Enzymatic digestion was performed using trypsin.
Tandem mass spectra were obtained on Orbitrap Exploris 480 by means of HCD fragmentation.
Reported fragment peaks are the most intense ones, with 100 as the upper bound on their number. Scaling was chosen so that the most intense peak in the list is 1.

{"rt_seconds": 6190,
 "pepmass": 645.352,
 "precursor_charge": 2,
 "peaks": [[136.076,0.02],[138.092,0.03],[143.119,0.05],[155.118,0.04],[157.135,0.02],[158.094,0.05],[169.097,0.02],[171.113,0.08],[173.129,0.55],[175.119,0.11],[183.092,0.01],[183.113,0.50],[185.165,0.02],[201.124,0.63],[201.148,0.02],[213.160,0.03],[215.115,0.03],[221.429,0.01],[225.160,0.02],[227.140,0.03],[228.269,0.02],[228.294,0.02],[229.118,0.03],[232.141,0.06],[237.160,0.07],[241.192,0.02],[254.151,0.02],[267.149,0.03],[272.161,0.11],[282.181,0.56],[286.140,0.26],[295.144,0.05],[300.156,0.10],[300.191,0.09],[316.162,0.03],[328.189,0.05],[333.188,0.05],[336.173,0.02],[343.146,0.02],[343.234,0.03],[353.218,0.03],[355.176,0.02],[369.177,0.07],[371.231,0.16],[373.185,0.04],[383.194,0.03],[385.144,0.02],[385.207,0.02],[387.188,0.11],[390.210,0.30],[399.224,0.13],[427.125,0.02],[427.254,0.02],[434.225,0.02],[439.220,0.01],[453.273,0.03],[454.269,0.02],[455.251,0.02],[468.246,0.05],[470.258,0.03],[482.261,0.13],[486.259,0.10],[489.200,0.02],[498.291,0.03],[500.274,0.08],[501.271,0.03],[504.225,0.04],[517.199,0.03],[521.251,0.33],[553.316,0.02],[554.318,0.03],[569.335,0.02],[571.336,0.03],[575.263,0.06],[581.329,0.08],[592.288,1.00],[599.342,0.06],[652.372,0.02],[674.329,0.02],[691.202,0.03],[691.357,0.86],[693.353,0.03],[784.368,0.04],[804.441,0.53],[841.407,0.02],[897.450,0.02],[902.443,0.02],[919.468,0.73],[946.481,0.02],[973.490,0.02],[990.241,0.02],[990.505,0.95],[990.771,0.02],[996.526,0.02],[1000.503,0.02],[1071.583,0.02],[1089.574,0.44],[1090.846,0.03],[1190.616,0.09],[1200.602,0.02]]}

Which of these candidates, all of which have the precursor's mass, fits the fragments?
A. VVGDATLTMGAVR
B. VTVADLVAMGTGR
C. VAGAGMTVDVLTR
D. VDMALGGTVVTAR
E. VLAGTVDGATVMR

The answer is B. b and y ions matched: 2 for A, 17 for B, 3 for C, 2 for D and 3 for E.

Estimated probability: 90%
Peak identities:
ion	m/z
int(VA-CO)	143.119
y1-NH3	158.094
int(VA)	171.113
a2	173.129
y1	175.119
b2-H2O	183.113
int(LV-CO)	185.165
b2	201.124
int(LV)	213.160
y2-NH3	215.115
int(DL)	229.118
y2	232.141
int(TVA-H2O)	254.151
int(TVA)	272.161
b3-H2O	282.181
int(VAD)	286.140
int(ADL)	300.156
b3	300.191
y3-NH3	316.162
int(DLV)	328.189
y3	333.188
a4	343.234
b4-H2O	353.218
b4	371.231
y4-NH3	373.185
int(TVAD)	387.188
y4	390.210
int(VADL)	399.224
b5-H2O	468.246
b5	486.259
y5-NH3	504.225
y5	521.251
y6-NH3	575.263
b6-H2O	581.329
y6	592.288
b6	599.342
y7-NH3	674.329
y7	691.357
y8	804.441
y9-NH3	902.443
y9	919.468
y10	990.505
y11	1089.574
y12	1190.616